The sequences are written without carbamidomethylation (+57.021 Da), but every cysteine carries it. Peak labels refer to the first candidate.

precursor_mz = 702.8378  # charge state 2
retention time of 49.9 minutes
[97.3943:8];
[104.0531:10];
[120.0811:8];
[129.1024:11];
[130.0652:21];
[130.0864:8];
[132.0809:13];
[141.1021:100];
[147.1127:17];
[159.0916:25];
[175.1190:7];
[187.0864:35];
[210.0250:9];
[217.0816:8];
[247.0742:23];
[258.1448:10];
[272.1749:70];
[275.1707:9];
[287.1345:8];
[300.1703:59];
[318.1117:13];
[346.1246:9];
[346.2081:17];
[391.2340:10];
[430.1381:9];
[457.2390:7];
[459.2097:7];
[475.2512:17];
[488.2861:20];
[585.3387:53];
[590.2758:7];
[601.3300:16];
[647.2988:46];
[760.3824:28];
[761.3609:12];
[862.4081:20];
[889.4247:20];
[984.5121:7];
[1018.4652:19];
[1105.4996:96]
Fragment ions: 147.1127 y1 +K; 275.1707 y2 +Q; 346.2081 y3 +A; 475.2512 y4 +E; 590.2758 y5 +D; 647.2988 y6 +G; 760.3824 y7 +L; 889.4247 y8 +E; 1018.4652 y9 +E; 1105.4996 y10 +S; 300.1703 b2 +LW; 129.1024 y1-H2O; 130.0864 y1-NH3; 258.1448 y2-NH3; 457.2390 y4-H2O; 272.1749 a2; 217.0816 internal-SE; 346.1246 internal-SEE; 459.2097 internal-SEEL; 159.0916 W immonium
Ranked matches:
1. LWSEELGDEAQK	99%
Formula: C61H93N15O23
Calculated monoisotopic mass: 1403.6569 Da
Explained intensity: 55%
Backbone bonds with an ion: 10 of 11
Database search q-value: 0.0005
Protein match: Peptidase S1 domain-containing protein (PLOB_00020214, A0ABN8RFY5)
Termini: one end was not made by the enzyme

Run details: Species sampled: Porites lobata. The sample: material: coral fragment; extract: host S9 post-mitochondrial protein fraction, tryptic digest. Enzyme used for proteolysis: trypsin. MS/MS on Q Exactive, fragmentation by HCD.